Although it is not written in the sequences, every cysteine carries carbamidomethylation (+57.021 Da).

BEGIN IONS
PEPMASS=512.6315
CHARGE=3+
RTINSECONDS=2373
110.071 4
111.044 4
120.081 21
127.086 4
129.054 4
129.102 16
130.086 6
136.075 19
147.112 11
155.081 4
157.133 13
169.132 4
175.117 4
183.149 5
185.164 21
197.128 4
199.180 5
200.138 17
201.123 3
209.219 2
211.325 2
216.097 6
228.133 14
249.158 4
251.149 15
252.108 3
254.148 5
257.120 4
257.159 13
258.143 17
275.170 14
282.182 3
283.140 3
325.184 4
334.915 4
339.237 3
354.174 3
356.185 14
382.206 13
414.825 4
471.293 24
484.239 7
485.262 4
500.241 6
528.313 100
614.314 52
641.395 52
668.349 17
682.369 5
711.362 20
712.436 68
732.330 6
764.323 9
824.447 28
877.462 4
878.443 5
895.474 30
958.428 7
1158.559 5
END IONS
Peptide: NLKEEPLAIGPVQK
Chance of being right: 99%
Monoisotopic mass: 1534.8719 Da; Intensity explained: 73%; Measured neutral mass: 1534.873 Da
Interpreted peaks:
  528.313 y5
  712.436 y7
  614.314 b5
  641.395 y6
  895.474 b8
  824.447 b7
  471.293 y4
  711.362 b6
  258.143 y2-NH3
  200.138 a2
  129.102 y1-H2O
  275.170 y2
  228.133 b2
  356.185 b6^2
  257.159 y2-H2O
  382.206 internal GPVQ
  147.112 y1
  484.239 internal KEEP
  130.086 y1-NH3
  878.443 b8-NH3
  254.148 internal GPV
  155.081 internal GP
  325.184 internal PVQ
  127.086 internal GP-CO
  877.462 b8-H2O
  169.132 internal PV-CO
  485.262 b4
  197.128 internal PV
  282.182 internal PLA

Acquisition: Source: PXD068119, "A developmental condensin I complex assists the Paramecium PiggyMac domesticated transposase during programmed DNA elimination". Sample origin: Paramecium tetraurelia. The protease used was trypsin. Instrument: timsTOF Pro 2.